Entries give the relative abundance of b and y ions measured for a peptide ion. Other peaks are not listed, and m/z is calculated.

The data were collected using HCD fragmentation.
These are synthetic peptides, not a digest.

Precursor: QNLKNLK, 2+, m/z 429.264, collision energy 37
147.113 (100) <y1>;
243.109 (18) <b2>;
260.197 (36) <y2>;
308.213 (7) <y5²⁺>;
365.235 (2) <y6²⁺>;
374.240 (68) <y3>;
502.335 (55) <y4>;
615.419 (34) <y5>;
711.415 (8) <b6>;
729.462 (9) <y6>

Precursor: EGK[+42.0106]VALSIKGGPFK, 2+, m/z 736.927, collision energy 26
147.113 (6) <y1>;
357.177 (60) <b3>;
391.234 (2) <y3>;
448.255 (2) <y4>;
456.245 (15) <b4>;
505.277 (18) <y5>;
527.282 (11) <b5>;
558.842 (6) <y11²⁺>;
633.372 (15) <y6>;
640.366 (8) <b6>;
643.895 (14) <y12²⁺>;
663.874 (1) <b13²⁺>;
672.406 (13) <y13²⁺>;
727.398 (8) <b7>;
746.456 (13) <y7>;
833.488 (50) <y8>;
946.572 (45) <y9>;
1017.609 (100) <y10>;
1082.620 (2) <b11>;
1116.678 (44) <y11>;
1326.742 (3) <b13>

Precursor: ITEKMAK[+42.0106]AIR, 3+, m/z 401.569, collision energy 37
175.119 (29) <y1>;
288.203 (7) <y2>;
359.240 (16) <y3>;
430.263 (10) <y7²⁺>;
529.346 (19) <y4>;
545.308 (2) <y9²⁺>;
600.383 (66) <y5>;
731.423 (100) <y6>;
859.518 (31) <y7>;
988.561 (2) <y8>

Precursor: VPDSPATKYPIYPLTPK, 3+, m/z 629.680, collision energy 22
197.128 (22) <b2>;
244.166 (22) <y2>;
399.187 (22) <b4>;
464.779 (100) <y8²⁺>;
480.245 (44) <b9²⁺>;
528.772 (22) <b10²⁺>;
546.310 (44) <y9²⁺>;
555.350 (33) <y5>;
585.314 (33) <b11²⁺>;
666.845 (22) <b12²⁺>;
718.413 (33) <y6>;
744.927 (44) <y13²⁺>;
788.443 (22) <y14²⁺>;
796.420 (22) <b8>;
845.956 (56) <y15²⁺>;
894.483 (44) <y16²⁺>;
928.550 (56) <y8>;
959.483 (22) <b9>

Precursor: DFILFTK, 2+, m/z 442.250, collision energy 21
147.113 (3) <y1>;
248.160 (9) <y2>;
263.103 (52) <b2>;
311.202 (3) <y5²⁺>;
376.187 (13) <b3>;
384.736 (3) <y6²⁺>;
395.229 (16) <y3>;
489.271 (2) <b4>;
508.313 (60) <y4>;
621.397 (100) <y5>

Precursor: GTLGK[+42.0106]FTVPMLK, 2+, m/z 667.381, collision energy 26
147.113 (13) <y1>;
159.076 (4) <b2>;
260.197 (8) <y2>;
329.182 (5) <b4>;
488.290 (100) <y4>;
499.287 (11) <b5>;
503.294 (9) <y8²⁺>;
531.804 (5) <y9²⁺>;
587.359 (17) <y5>;
588.346 (27) <y10²⁺>;
638.870 (2) <y11²⁺>;
646.356 (3) <b6>;
688.406 (35) <y6>;
835.475 (80) <y7>;
846.472 (5) <b8>;
1005.580 (17) <y8>;
1062.602 (55) <y9>;
1175.686 (6) <y10>

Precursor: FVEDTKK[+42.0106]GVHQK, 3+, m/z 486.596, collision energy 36
147.113 (20) <y1>;
247.144 (34) <b2>;
275.171 (37) <y2>;
369.716 (7) <y6²⁺>;
412.230 (61) <y3>;
433.764 (27) <y7²⁺>;
484.288 (60) <y8²⁺>;
511.299 (12) <y4>;
541.801 (27) <y9²⁺>;
568.320 (77) <y5>;
606.323 (56) <y10²⁺>;
655.857 (27) <y11²⁺>;
738.426 (100) <y6>;
866.521 (23) <y7>;
967.568 (13) <y8>;
1082.595 (12) <y9>

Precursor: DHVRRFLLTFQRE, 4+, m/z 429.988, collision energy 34
148.060 (25) <y1>;
253.093 (9) <b2>;
271.149 (6) <b6³⁺>;
290.148 (6) <y4²⁺>;
304.162 (19) <y2>;
308.844 (20) <b7³⁺>;
332.686 (10) <b5²⁺>;
340.672 (1) <y5²⁺>;
346.538 (7) <b8³⁺>;
380.221 (2) <b9³⁺>;
406.220 (18) <b6²⁺>;
432.220 (100) <y3>;
453.756 (5) <y7²⁺>;
462.762 (77) <b7²⁺>;
488.953 (5) <y11³⁺>;
519.304 (63) <b8²⁺>;
534.639 (2) <y12³⁺>;
569.828 (35) <b9²⁺>;
579.289 (56) <y4>;
680.336 (14) <y5>;
924.516 (2) <b7>

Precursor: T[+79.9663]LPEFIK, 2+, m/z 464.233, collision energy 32
147.113 (6) <y1>;
260.197 (3) <y2>;
317.184 (39) <y5²⁺>;
373.726 (4) <y6²⁺>;
407.265 (11) <y3>;
536.308 (6) <y4>;
633.361 (100) <y5>;
746.445 (15) <y6>